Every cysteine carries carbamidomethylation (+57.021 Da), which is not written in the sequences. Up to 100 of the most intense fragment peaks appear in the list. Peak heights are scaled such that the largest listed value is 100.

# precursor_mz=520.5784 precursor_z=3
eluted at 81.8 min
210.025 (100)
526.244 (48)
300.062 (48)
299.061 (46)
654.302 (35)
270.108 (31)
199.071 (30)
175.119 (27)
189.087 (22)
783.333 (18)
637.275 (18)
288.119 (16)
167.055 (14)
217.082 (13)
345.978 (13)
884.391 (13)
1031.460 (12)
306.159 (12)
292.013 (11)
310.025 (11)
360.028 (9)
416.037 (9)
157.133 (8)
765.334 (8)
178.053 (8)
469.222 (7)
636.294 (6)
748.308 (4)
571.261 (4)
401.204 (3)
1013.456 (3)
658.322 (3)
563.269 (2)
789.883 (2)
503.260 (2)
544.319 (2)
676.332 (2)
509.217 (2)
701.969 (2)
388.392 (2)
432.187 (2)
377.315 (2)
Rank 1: DTALQFTEQGYMR
Assignment confidence: very high
PTMs: none | Formula: C67H102N18O23S | Theoretical neutral mass: 1558.7086 Da | Precursor mass error: +3.1 ppm | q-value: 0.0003 | Source protein: Complement C4 (LOC106573398, A0ABM3EVL7) | Stretches of unproven order: D1-T2, T7-E8
Fragment annotation:
175.119 y1
306.159 y2
469.222 y3
526.244 y4
654.302 y5
884.391 y7
1031.460 y8
217.082 b2
288.119 b3
401.204 b4
676.332 b6
509.217 y4-NH3
637.275 y5-NH3
765.334 y6-H2O
1013.456 y8-H2O
571.261 y9-H2O++
199.071 b2-H2O
270.108 b3-H2O
658.322 b6-H2O
189.087 a2

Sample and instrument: Sample from Salmo salar. Experimental condition: material: blood plasma. Enzyme used for proteolysis: trypsin. For these measurements the instrument was Q Exactive.